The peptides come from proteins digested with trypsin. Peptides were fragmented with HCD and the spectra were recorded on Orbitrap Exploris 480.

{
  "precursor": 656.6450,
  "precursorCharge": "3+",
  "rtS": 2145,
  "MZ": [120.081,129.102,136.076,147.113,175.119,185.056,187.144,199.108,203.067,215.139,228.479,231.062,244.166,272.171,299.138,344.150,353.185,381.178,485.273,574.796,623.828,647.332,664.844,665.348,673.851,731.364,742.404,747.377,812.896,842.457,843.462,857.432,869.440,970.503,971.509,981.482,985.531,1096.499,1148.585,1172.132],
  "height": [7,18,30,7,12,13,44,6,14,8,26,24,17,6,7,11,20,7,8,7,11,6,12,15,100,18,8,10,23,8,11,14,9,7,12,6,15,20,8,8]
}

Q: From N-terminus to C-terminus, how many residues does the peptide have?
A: A total of 17 residues.

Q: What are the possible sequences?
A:
- DDIYDPTYKDKEGPSPK - high, 99%

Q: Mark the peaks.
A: 129.102: y1-H2O, 136.076: Imm-Y, 147.113: y1, 199.108: int(PT), 203.067: a2, 231.062: b2, 244.166: y2, 344.150: b3, 485.273: y5, 574.796: y10^2, 664.844: y12-H2O^2, 665.348: y12-NH3^2, 673.851: y12^2, 731.364: y13^2, 742.404: y7, 812.896: y14^2, 857.432: y8, 869.440: y15^2, 985.531: y9, 1148.585: y10

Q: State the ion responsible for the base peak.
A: The identity of the m/z 673.851 peak is y12^2: the last 12 residues (PTYKDKEGPSPK), charge 2+.

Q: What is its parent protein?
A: Stearoyl-CoA desaturase (SCD, O00767), residues 52 to 68.

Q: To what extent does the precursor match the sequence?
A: A theoretical m/z of 656.6459 puts the error at -1.4 ppm.